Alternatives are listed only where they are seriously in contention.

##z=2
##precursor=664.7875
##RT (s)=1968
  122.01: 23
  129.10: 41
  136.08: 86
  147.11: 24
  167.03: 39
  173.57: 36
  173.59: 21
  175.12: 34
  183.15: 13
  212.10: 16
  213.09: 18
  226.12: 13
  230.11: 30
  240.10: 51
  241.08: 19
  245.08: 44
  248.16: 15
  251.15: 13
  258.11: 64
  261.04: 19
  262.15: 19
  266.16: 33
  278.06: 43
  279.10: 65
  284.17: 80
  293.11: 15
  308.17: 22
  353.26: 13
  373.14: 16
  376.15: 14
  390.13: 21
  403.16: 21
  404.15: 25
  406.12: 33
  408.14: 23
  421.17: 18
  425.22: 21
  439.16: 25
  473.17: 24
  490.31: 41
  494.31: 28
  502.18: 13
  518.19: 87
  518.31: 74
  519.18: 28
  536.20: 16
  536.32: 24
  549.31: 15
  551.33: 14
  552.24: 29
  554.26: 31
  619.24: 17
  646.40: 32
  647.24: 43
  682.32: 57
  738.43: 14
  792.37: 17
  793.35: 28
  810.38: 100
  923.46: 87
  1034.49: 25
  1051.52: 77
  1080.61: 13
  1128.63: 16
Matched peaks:
mz,ion
175.12,y1 +R
262.15,y2 +S
425.22,y3 +Y
554.26,y4 +E
682.32,y5 +Q
810.38,y6 +Q
923.46,y7 +L
1051.52,y8 +Q
278.06,b2 +C[Methylthio]Q
406.12,b3 +Q
792.37,y6-18
793.35,y6-17
1034.49,y8-17
261.04,b2-17
502.18,b4-17
122.01,a1
403.16,int QEY-18
421.17,int QEY
136.08,imm. Y
Interpretation: C[Methylthio]QQLQQEYSR
Probability correct: 0.99
PTMs: methylthio (MMTS) blocking on C1
Formula: C53H85N17O19S2
Calculated monoisotopic mass: 1327.5649 Da
Explained intensity: 36%
Bond coverage: 8 of 9
Neutral mass: 1327.560 Da

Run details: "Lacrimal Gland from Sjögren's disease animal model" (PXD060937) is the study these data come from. The sample was obtained from Mus musculus. Experimental condition: material: lacrimal gland; strain: BALB/c; health: healthy control; time: 38 weeks of age; extract: urea lysate, S-Trap tryptic digest. Peptides were produced with trypsin as the protease. Precursors were fragmented using HCD; instrument: Orbitrap Fusion ETD.